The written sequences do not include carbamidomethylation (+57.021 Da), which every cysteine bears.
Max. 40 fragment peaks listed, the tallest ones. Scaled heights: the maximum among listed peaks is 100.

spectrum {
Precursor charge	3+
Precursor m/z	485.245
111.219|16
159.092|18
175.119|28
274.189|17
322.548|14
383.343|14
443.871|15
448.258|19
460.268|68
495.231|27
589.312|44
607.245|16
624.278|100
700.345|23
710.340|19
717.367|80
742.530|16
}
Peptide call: AHSAQELQEWVR (0.99)
Theoretical neutral mass: 1452.7110 Da
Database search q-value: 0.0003
From protein: 3'-5' exoribonuclease HELZ2 (HELZ2, Q9BYK8)
Residues: 353-364
Matched peaks:
imm. W 159.09
y1 175.12
y2 274.19
y3 460.27
b5 495.23
y4 589.31
b6-NH3 607.25
b6 624.28
y5-NH3 700.35
y5 717.37

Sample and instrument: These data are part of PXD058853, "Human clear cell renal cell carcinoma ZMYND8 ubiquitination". Sample organism: Homo sapiens. The study asks how the ubiquitin ligase adaptor SPOP modifies ZMYND8 in clear cell renal cell carcinoma and drives mTOR inhibitor resistance. For this dataset, tagged ZMYND8 was co-expressed with ubiquitin and SPOP in 293T cells and immunopurified (anti-HA or anti-Flag) to map ubiquitination sites. Recorded for this sample: strain: HEK293T; material: cell lysate immunoprecipitate; genotype: overexpression of tagged ZMYND8, ubiquitin and SPOP. The proteins were cleaved with trypsin. The data come from LTQ Orbitrap Elite. The peak lists were processed by MaxQuant, which moves fragments of known charge to their 1+ m/z.